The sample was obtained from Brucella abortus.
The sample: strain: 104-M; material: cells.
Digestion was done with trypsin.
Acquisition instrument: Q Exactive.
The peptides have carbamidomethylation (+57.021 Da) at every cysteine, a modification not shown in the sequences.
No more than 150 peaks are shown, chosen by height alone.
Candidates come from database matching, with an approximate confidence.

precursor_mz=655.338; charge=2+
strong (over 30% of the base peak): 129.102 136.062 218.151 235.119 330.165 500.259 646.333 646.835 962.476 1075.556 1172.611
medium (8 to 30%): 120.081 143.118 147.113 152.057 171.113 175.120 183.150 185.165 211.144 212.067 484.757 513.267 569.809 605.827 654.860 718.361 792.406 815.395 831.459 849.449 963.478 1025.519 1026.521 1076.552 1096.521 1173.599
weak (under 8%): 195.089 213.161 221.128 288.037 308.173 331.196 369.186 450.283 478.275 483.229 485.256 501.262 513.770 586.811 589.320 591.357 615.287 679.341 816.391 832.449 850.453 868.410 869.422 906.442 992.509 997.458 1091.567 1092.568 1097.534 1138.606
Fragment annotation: 175.120 is y1 +R | 500.259 is y4 +NPN | 615.287 is y5 +D | 962.476 is y8 +FSL | 1075.556 is y9 +L | 1172.611 is y10 +P | 586.811 is y10++ | 235.119 is b2 +HP | 369.186 is y3-NH3 | 483.229 is y4-NH3 | 792.406 is b7-H2O | 906.442 is b8-H2O | 646.333 is precursor-H2O++ | 183.150 is internal PL-CO | 211.144 is internal PL | 120.081 is imm. F | 501.262 is y4 M+1 | 646.835 is precursor-H2O++ M+1 | 963.478 is y8 M+1 | 1076.552 is y9 M+1
Candidate peptides:
* HPLFSLDNPNR (99%)
Modifications: none
Chemical formula: C58H88N18O17
Bond coverage: 6 of 10
Source protein: Aminopeptidase N (pepN, Q57EC3)
Location: 784-794
Measured neutral mass: 1308.661 Da